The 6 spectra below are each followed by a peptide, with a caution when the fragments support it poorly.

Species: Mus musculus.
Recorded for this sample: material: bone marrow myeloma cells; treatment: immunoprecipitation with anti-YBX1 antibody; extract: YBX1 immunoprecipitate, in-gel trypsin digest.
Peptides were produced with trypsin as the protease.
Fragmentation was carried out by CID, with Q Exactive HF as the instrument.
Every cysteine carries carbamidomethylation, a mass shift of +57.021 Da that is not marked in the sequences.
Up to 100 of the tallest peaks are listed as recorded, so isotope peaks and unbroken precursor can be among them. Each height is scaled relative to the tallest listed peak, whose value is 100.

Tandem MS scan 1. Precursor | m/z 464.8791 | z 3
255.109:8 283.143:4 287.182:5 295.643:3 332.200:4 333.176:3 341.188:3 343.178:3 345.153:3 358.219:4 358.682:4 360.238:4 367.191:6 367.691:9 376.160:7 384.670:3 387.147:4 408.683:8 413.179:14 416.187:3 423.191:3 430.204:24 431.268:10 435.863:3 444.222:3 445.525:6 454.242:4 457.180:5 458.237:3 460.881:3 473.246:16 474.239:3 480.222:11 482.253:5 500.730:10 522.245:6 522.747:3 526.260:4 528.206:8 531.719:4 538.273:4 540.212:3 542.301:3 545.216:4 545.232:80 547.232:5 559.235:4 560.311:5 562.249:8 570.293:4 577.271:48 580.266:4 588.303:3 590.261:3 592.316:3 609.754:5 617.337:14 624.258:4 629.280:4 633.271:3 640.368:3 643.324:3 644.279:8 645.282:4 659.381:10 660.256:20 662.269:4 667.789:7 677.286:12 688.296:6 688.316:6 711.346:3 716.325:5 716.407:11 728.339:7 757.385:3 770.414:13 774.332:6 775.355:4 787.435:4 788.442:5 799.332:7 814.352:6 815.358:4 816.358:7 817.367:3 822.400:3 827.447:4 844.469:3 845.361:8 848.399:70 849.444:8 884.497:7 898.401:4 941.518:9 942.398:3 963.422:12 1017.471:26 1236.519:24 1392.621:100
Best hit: RGTDDDRPSW(+31.99)R
Confidence: 90%
PTMs: dioxidation on W10
Precursor mass error: -1.7 ppm
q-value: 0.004
Assigned peaks:
287.182  a3
358.682  y5-NH3++
367.191  y5++
376.160  y2-NH3
408.683  b7++
413.179  b4-NH3
416.187  y6-NH3++
430.204  b4
480.222  y3
500.730  b9++
528.206  b5-NH3
545.232  b5
577.271  y4
590.261  y9++
609.754  b10++
660.256  b6
799.332  b7-NH3
816.358  b7
817.367  b7 13C
848.399  y6
963.422  y7
1236.519  y10
1392.621  precursor

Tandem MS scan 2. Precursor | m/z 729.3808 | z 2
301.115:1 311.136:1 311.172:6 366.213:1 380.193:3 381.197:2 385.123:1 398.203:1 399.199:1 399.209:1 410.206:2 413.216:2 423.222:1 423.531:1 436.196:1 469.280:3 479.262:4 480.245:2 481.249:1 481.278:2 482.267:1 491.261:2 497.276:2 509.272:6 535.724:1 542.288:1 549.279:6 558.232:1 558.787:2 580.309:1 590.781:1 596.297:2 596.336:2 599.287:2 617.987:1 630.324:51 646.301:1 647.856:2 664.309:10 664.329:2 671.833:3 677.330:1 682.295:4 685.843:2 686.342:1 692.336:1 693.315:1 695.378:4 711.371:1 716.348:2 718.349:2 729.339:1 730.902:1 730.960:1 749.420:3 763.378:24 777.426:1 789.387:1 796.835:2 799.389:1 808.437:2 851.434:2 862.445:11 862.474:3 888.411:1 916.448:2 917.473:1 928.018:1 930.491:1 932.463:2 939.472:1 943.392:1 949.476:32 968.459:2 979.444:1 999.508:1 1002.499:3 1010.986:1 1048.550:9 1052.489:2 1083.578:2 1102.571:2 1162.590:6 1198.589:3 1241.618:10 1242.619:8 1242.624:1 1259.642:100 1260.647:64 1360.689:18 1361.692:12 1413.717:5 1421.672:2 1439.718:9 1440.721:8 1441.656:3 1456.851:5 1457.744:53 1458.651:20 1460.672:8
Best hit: PTPNVSVVDLTCR
Confidence: 99%
PTMs: only the fixed ones
Precursor mass error: +8.7 ppm
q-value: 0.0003
Cleavage: one end was not made by the enzyme
Assigned peaks:
311.172  internal PNV
398.203  internal PNVS
410.206  b4
436.196  y3
481.278  a5
491.261  b5-H2O
509.272  b5
549.279  y4
596.297  b6
630.324  y11++
646.301  y5-H2O
664.309  y5
695.378  b7
763.378  y6
862.445  y7
949.476  y8
1048.550  y9
1162.590  y10
1241.618  y11-H2O
1242.619  y11-H2O 13C
1242.624  y11-H2O 13C
1259.642  y11
1260.647  y11 13C
1360.689  y12
1361.692  y12 13C
1457.744  precursor

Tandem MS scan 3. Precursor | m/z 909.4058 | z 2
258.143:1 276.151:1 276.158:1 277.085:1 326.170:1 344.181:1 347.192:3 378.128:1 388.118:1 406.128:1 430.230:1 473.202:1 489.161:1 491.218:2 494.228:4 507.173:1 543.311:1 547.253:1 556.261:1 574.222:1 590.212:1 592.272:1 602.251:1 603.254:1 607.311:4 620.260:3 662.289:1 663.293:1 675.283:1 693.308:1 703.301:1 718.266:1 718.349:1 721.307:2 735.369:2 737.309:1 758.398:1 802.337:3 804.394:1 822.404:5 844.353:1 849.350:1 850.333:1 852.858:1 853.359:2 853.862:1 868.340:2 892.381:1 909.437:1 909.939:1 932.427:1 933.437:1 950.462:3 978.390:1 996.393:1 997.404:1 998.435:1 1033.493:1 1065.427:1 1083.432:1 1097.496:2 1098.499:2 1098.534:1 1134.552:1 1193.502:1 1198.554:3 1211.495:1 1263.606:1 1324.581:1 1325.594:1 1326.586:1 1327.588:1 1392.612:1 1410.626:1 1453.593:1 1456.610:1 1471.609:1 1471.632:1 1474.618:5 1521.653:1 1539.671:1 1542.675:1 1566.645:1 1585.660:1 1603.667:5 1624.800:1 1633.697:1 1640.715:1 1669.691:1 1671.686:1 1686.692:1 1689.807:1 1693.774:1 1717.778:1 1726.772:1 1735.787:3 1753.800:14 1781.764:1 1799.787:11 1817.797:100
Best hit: LTEMETM(+31.99)QSQLM(+15.99)AEK
Confidence: 55%
Also possible: LTEM(+31.99)ETMQSQLM(+15.99)AEK, probability 35%
Localization is not certain.
Assigned peaks for the leading candidate:
258.143  y2-H2O
276.158  y2
326.170  b3-H2O
344.181  b3
347.192  y3
430.230  y4-CH4SO
494.228  y4
543.311  y5-CH4SO
607.311  y5
718.349  y6-NH3
735.369  y6
758.398  y7-CH4SO
802.337  y13++
804.394  y7-H2O
822.404  y7
844.353  y14-NH3++
850.333  b7-H2O
852.858  y14++
853.359  y14++ 13C
853.862  y14++ 13C2
868.340  b7
950.462  y8
978.390  b8-H2O
996.393  b8
997.404  b8 13C
1065.427  b9-H2O
1083.432  b9
1211.495  b10
1324.581  b11
1325.594  b11 13C
1410.626  y12-CH4SO
1453.593  b12-H2O
1456.610  y12-H2O
1471.609  b12
1474.618  y12
1539.671  y13-CH4SO
1585.660  y13-H2O
1603.667  y13
1640.715  y14-CH4SO
1671.686  b14
1686.692  y14-H2O
1817.797  precursor

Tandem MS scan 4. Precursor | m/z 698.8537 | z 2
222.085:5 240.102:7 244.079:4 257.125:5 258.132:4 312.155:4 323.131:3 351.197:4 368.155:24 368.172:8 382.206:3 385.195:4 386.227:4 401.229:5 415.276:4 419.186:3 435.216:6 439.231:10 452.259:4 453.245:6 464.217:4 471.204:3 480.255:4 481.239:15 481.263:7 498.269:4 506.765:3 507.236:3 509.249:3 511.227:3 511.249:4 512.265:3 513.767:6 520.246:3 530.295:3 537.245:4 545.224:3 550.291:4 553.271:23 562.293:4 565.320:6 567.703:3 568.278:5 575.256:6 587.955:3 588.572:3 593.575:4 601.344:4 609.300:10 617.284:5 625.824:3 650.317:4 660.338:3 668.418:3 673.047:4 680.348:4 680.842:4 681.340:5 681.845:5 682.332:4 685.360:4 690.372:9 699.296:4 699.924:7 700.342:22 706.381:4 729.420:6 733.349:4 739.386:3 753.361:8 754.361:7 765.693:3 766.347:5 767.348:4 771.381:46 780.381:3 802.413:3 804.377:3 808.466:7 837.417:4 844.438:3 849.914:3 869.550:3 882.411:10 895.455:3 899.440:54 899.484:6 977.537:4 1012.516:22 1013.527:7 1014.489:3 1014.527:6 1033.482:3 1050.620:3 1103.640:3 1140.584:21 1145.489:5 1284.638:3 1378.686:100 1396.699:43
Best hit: QQQLQAFNTYR
Confidence: 99%
PTMs: none
Precursor mass error: +2.4 ppm
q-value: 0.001
Cleavage: one end was not made by the enzyme
Assigned peaks:
257.125  b2
368.155  b3-NH3
439.231  y3
480.255  b4-H2O
481.239  b4-NH3
498.269  b4
506.765  y8++
553.271  y4
609.300  b5-NH3
625.824  y10-H2O++
682.332  y5-H2O
771.381  y6
844.438  b7
882.411  y7-NH3
899.440  y7
1012.516  y8
1013.527  y8 13C
1014.527  y8 13C2
1140.584  y9
1396.699  precursor

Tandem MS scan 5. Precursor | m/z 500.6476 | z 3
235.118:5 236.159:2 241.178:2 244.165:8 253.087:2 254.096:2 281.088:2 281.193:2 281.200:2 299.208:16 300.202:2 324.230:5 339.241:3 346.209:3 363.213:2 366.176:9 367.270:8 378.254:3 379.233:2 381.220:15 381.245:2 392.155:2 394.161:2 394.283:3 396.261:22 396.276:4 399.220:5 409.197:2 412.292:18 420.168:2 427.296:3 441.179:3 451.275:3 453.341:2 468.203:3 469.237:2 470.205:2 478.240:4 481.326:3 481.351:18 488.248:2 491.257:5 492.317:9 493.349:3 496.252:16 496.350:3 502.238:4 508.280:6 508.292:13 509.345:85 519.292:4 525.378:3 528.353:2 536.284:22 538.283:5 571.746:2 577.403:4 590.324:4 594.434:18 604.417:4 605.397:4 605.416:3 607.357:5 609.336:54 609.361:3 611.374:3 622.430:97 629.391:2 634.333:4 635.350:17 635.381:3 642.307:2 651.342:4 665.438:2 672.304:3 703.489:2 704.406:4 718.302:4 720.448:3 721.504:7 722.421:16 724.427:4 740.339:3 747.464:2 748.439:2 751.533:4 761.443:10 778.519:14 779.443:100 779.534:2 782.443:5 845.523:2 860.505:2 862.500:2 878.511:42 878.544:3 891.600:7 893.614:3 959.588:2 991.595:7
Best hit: KGIPILVGLLDHPK
Confidence: 99%
PTMs: none
Precursor mass error: -1.7 ppm
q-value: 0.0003
Cleavage: one end was not made by the enzyme
Assigned peaks:
235.118  internal HP
244.165  y2
281.200  b3-H2O
299.208  b3
324.230  internal IPI
363.213  y3-H2O
366.176  internal LDH
378.254  b4-H2O
379.233  b4-NH3
396.261  b4
478.240  y4-H2O
481.351  a5
492.317  b5-NH3
496.252  y4
509.345  b5
594.434  a6
604.417  b6-H2O
605.397  b6-NH3
605.416  b6-H2O 13C
609.336  y5
622.430  b6
703.489  b7-H2O
704.406  y6-H2O
721.504  b7
722.421  y6
778.519  b8
779.443  y7
860.505  y8-H2O
878.511  y8
891.600  b9
991.595  y9

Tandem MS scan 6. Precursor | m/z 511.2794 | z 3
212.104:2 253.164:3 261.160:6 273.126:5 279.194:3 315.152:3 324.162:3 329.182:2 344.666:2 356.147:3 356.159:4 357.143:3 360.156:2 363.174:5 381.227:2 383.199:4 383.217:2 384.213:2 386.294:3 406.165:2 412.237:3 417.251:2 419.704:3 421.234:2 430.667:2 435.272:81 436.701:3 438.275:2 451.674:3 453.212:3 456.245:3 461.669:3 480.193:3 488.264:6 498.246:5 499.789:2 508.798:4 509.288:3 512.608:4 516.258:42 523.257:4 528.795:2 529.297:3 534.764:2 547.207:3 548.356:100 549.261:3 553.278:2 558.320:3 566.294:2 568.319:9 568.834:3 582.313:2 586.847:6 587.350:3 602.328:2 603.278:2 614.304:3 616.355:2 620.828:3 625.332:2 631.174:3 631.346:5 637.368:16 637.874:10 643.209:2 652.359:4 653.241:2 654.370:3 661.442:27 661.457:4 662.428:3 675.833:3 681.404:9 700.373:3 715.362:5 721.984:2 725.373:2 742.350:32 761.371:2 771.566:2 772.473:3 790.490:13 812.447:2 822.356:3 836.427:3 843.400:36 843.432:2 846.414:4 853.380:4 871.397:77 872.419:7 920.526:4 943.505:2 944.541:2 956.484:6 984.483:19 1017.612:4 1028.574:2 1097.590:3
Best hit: (-18.01)-EFTRPEEIIFLR
Confidence: 70%
Assigned peaks:
261.160  internal IF
356.147  internal PEE
360.156  b3
435.272  y3
488.264  a4
498.246  b4-H2O
499.789  y8-H2O++
508.798  y8++
516.258  b4
548.356  y4
582.313  internal PEEII
586.847  y9++
587.350  y9++ 13C
614.304  b10-NH3++
637.368  y10++
637.874  y10++ 13C
661.442  y5
742.350  b6
772.473  y6-H2O
790.490  y6
843.400  a7
853.380  b7-H2O
871.397  b7
956.484  a8
984.483  b8